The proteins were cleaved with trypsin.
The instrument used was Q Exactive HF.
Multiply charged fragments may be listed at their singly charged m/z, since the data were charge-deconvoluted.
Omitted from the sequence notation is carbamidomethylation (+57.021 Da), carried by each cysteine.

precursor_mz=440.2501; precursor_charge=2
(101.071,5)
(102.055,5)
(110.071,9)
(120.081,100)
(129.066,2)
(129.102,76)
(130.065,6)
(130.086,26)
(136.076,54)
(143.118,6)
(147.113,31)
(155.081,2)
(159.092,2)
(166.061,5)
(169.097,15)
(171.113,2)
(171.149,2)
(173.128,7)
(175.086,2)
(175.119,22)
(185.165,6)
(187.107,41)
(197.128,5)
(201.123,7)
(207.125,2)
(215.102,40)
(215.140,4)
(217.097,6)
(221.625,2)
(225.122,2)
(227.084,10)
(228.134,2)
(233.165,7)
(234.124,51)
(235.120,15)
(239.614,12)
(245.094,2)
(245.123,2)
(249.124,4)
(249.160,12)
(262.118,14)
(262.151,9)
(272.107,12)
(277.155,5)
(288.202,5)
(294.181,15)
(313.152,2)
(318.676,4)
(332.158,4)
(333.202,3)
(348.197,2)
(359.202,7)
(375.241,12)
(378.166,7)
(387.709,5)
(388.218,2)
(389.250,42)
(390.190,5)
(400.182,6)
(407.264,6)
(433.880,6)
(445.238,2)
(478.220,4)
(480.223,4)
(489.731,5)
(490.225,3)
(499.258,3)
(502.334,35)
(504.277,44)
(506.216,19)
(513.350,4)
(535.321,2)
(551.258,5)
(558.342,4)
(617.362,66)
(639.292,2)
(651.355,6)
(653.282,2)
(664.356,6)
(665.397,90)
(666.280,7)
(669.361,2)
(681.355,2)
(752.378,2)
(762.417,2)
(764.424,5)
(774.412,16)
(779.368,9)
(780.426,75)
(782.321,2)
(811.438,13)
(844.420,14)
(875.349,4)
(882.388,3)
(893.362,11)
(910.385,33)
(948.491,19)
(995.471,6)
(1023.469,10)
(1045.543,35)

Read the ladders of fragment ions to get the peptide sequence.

The 2+ precursor at m/z 440.2501 corresponds to a neutral mass of 878.486 Da.

With water plus a proton (19.018) as the starting point, the y ladder from the C-terminus reads:
y1 175.119: +156.101 = R
y2 288.202: +113.083 = L/I
y3 389.250: +101.048 = T
y4 502.334: +113.084 = L/I
y5 665.397: +163.063 = Y
y6 780.426: +115.029 = D
Going from the last y ion to the whole peptide (MH+): 99.07 = V

The b series goes from the N-terminus, and its starting value is a proton (1.007):
b2 215.102: +214.095 = a gap (could be D + V, in either order)
b3 378.166: +163.064 = Y

Calculated mass 878.486 Da; matched peptide VDYLTLR. The masses do not tell L from I, so that choice is not read from the ladders.

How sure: almost certain
Explained peaks:
175.119	y1
288.202	y2
389.250	y3
502.334	y4
665.397	y5
333.202	y5(2+)
780.426	y6
215.102	b2
378.166	b3
762.417	y6-H2O
187.107	a2
136.076	imm Y